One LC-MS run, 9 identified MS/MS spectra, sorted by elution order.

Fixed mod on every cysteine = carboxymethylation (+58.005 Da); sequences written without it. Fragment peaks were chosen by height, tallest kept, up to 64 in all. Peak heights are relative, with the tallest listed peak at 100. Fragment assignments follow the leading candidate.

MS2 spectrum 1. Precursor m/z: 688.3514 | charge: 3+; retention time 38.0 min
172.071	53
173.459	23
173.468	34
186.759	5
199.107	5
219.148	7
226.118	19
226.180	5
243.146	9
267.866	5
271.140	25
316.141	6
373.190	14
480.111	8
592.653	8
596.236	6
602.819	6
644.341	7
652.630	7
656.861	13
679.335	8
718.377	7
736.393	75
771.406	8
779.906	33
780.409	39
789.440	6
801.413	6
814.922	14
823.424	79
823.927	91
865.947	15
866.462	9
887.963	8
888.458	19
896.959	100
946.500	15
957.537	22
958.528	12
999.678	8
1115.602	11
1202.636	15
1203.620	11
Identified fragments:
mz,ion
172.071,b2
199.107,int PT
243.146,a3
271.140,b3
736.393,y15++
779.906,y16++
780.409,y16++ 13C
823.424,y17++
823.927,y17++ 13C
896.959,y18++
946.500,y19++
957.537,y9
1115.602,y11
1202.636,y12
First choice: GNVFSSPTASGTPNKETAGLK
Estimated confidence: 90%
Modified residues: none
Elemental formula: C88H143N25O32
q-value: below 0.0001
Stretches of unproven order: G1-N2, P7-A9, G11-T12, P13-K21

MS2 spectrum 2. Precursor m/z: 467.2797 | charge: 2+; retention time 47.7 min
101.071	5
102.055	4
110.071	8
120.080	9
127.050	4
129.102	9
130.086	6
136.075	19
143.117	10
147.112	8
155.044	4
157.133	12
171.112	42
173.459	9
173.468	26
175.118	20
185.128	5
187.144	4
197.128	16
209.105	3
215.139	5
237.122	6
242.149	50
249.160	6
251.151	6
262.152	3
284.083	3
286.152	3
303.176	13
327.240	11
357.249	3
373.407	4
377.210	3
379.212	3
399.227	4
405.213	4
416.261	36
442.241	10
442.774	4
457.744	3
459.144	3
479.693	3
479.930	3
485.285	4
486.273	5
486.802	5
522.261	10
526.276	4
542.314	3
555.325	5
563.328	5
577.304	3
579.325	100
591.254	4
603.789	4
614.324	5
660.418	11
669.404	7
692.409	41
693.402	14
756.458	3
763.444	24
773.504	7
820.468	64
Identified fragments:
mz,ion
101.071,immonium Q
136.075,immonium Y
143.117,a2
157.133,int AL-CO
171.112,b2
175.118,y1
185.128,int AL
242.149,b3
286.152,y2-NH3
303.176,y2
405.213,int YIQ
416.261,y3
579.325,y4
692.409,y5
763.444,y6
820.468,y7
First choice: LGALYIQR
Estimated confidence: 99%
Modified residues: none
Elemental formula: C43H72N12O11
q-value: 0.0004
Stretches of unproven order: none

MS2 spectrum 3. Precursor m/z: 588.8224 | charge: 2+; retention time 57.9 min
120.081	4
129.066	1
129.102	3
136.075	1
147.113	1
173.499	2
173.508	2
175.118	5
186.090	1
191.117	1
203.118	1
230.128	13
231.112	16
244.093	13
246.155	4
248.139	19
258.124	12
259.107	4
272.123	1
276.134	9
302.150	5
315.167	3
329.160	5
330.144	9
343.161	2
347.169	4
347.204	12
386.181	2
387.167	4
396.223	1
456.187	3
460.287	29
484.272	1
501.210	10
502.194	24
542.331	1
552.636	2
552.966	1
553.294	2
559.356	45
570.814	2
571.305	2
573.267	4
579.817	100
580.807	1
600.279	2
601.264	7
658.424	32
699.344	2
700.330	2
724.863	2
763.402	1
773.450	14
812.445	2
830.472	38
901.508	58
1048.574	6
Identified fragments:
mz,ion
120.081,immonium F
129.066,int AG
175.118,y1
244.093,int AGD
246.155,y2
248.139,a2
258.124,b2-H2O
259.107,b2-NH3
272.123,int GDV
276.134,b2
329.160,b3-H2O
330.144,b3-NH3
343.161,int AGDV
347.169,b3
347.204,y3
386.181,b4-H2O
387.167,b4-NH3
460.287,y4
501.210,b5-H2O
502.194,b5-NH3
542.331,y5-NH3
559.356,y5
579.817,prec-H2O++
600.279,b6-H2O
601.264,b6-NH3
658.424,y6
699.344,b7-H2O
700.330,b7-NH3
773.450,y7
830.472,y8
901.508,y9
1048.574,y10
First choice: QFAGDVVLTAR
Estimated confidence: 99%
Modified residues: none
Elemental formula: C52H85N15O16
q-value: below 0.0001
Stretches of unproven order: none

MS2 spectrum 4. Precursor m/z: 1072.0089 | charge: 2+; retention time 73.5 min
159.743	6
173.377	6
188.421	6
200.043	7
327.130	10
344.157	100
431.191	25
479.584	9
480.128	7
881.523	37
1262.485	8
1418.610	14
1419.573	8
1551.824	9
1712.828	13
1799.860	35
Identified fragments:
mz,ion
327.130,y4-NH3
344.157,y4
431.191,y5
881.523,b8
1262.485,y12
1418.610,y13
1551.824,b14
1712.828,b15
1799.860,b16
First choice: GLNLDIVRPQQSETCSPGGN
Estimated confidence: 90%
Modified residues: only the fixed ones
Elemental formula: C87H143N27O34S
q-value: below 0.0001
Stretches of unproven order: G1-V7, P9-T14, P17-N20

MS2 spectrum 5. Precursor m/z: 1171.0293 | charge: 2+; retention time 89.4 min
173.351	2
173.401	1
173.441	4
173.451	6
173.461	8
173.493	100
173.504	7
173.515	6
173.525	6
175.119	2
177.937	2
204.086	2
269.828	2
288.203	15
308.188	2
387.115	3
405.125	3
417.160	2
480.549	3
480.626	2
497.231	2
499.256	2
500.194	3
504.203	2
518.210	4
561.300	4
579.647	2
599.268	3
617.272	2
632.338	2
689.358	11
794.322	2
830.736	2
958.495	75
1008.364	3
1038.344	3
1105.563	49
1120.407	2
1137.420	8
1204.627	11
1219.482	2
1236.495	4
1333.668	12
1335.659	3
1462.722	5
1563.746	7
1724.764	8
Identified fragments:
mz,ion
175.119,y1
288.203,y2
405.125,int DSDS
417.160,b4
504.203,b5
561.300,y5
599.268,b6-H2O
617.272,b6
632.338,y6
689.358,y7
958.495,y10
1008.364,b9
1105.563,y11
1137.420,b10
1204.627,y12
1236.495,b11
1333.668,y13
1462.722,y14
1563.746,y15
1724.764,y16
First choice: VDSDSLCTEEVFPTAGAGTDLR
Estimated confidence: 99%
Modified residues: only the fixed ones
Elemental formula: C97H153N25O40S
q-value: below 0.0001
Stretches of unproven order: V1-D4, P13-A15, G18-D20

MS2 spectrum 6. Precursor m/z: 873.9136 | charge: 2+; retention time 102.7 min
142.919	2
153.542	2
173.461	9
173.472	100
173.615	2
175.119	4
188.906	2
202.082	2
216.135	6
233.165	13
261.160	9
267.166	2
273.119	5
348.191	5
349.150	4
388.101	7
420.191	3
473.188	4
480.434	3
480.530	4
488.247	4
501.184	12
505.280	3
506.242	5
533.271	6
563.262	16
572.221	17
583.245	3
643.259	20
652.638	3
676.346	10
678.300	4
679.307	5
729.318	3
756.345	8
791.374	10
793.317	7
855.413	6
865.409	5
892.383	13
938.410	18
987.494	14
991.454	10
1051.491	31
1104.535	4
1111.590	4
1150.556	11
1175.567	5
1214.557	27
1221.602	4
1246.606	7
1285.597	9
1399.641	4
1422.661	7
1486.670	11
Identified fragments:
mz,ion
175.119,y1
233.165,a2
261.160,b2
273.119,int SNA
348.191,b3
349.150,int FSN
420.191,int FSNA
505.280,a5
506.242,y4
533.271,b5
563.262,y5
676.346,y6
679.307,b6-NH3
791.374,y7
865.409,prec-NH3++
938.410,y8
987.494,y9-CH4SO
1051.491,y9
1150.556,y10-CH4SO
1214.557,y10
1221.602,y11-CH4SO
1285.597,y11
1399.641,y12
1486.670,y13
First choice: LFSNAYLM(+15.99)DLGGCIR
Estimated confidence: 99%
Modified residues: oxidation on M8
Elemental formula: C76H119N19O24S2
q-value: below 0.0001
Stretches of unproven order: L1-F2, G12-I14

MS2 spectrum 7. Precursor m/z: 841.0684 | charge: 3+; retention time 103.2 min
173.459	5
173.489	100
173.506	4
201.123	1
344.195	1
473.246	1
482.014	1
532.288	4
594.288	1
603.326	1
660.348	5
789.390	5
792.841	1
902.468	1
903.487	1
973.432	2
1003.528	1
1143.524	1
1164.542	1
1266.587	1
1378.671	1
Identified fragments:
mz,ion
532.288,y4
603.326,y5
660.348,y6
789.390,y7
902.468,y8
1003.528,y9
1143.524,b11
1164.542,y10
1378.671,y12
First choice: AVPFVEGEDAQITCTIEGAPYPR
Estimated confidence: 90%
Modified residues: only the fixed ones
Elemental formula: C111H169N27O38S
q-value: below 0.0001
Stretches of unproven order: A1-Q11, I12-T13, P20-R23

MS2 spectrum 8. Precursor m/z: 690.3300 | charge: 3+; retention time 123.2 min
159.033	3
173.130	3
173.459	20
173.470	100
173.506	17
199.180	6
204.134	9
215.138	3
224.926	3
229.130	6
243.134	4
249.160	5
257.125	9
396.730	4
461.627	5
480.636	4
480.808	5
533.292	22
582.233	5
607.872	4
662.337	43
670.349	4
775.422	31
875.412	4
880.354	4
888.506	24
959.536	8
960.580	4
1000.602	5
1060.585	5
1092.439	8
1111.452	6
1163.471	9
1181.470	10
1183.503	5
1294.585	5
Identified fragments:
mz,ion
204.134,y2
215.138,int IE-CO
229.130,a4
243.134,int IE
257.125,b4
533.292,y5
662.337,y6
775.422,y7
880.354,b9
888.506,y8
959.536,y9
1060.585,y10
1092.439,b11-H2O
1163.471,b12-H2O
1181.470,b12
1294.585,b13
First choice: GAGAYICGEETALIESIEGK
Estimated confidence: 90%
Modified residues: only the fixed ones
Elemental formula: C88H141N21O34S
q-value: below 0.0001
Stretches of unproven order: G1-A4, Y5-E9, S16-E18, G19-K20

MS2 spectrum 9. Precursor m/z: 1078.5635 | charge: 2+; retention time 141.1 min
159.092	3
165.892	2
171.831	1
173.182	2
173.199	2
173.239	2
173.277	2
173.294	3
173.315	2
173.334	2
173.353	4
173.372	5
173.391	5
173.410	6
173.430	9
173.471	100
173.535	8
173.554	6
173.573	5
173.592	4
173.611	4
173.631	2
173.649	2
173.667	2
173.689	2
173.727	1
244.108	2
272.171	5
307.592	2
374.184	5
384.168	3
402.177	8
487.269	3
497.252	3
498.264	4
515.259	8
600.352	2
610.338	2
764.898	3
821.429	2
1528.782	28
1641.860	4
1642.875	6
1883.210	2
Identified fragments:
mz,ion
159.092,immonium W
272.171,y2
384.168,b4-H2O
402.177,b4
497.252,b5-H2O
498.264,y4
515.259,b5
610.338,b6-H2O
764.898,y13++
821.429,y14++
1528.782,y13
1641.860,y14
1642.875,y14 13C
First choice: SAGWIIPMGLLYDQLPEPR
Estimated confidence: 90%
Modified residues: none
Elemental formula: C100H154N24O27S
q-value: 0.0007
Stretches of unproven order: S1-W4, P7-L15, P16-E17, P18-R19

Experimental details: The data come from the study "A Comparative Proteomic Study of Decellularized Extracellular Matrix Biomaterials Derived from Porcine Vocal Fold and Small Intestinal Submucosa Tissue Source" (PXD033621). Sample origin: Sus scrofa. The study compares the proteomes of decellularized extracellular matrix (dECM) biomaterials from two porcine tissue sources. Native vocal fold tissue, vocal fold dECM, and a commercial small intestinal submucosa dECM were each analysed in six runs. Conditions of this sample: material: vocal fold; treatment: native (not decellularized). The protease here was trypsin. MS/MS acquired on Orbitrap Fusion.